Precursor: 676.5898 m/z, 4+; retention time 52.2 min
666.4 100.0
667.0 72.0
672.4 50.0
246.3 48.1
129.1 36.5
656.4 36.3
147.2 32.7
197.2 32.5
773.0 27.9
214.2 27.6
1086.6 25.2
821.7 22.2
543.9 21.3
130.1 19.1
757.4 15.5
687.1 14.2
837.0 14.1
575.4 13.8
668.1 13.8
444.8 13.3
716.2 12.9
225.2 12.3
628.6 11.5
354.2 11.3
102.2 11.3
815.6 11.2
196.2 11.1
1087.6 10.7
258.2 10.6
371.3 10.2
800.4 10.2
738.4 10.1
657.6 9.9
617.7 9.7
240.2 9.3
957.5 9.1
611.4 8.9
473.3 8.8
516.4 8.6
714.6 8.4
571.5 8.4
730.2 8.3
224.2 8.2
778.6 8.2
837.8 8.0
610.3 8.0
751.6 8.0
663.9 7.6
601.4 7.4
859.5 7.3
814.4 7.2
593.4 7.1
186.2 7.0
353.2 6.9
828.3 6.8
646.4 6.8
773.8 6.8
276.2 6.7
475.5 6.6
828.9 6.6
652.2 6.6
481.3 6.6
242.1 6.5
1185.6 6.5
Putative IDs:
  QLEQEQM[+15.9949]KQNVPSFRPGDTVEVK (prob. 99%)
Modifications: oxidation on M7
Chemical formula: C115H187N33O40S
Backbone bonds with an ion: 12 of 22
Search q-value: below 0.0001
Observed mass: 2702.330 Da
Interpreted peaks:
147.2: y1 +K
246.3: y2 +V
575.4: y5 +TVE
617.7: y11^2+
666.4: y12^2+ +P
444.8: y12^3+
716.2: y13^2+ +V
773.0: y14^2+ +N
837.0: y15^2+ +Q
601.4: y16^3+ +K
821.7: y21^3+
859.5: y22^3+ +L
242.1: b2 +QL
371.3: b3 +E
186.2: b3^2+
516.4: b8^2+
687.1: b11^2+ +QNV
129.1: y1-H2O
657.6: y12-H2O^2+
224.2: b2-H2O
225.2: b2-NH3
353.2: b3-H2O
354.2: b3-NH3
481.3: b4-H2O
610.3: b5-H2O
611.4: b5-NH3
214.2: a2
628.6: b5 or b10-H2O^2+

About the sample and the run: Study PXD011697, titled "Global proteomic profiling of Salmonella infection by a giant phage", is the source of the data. Conditions of this sample: organism: Salmonella enterica serovar Typhimurium; material: cells; medium: M9CA medium with glucose. enzyme=trypsin. Which instrument? Orbitrap Fusion Lumos. Fragment masses are of low resolution, good to about 0.5 m/z.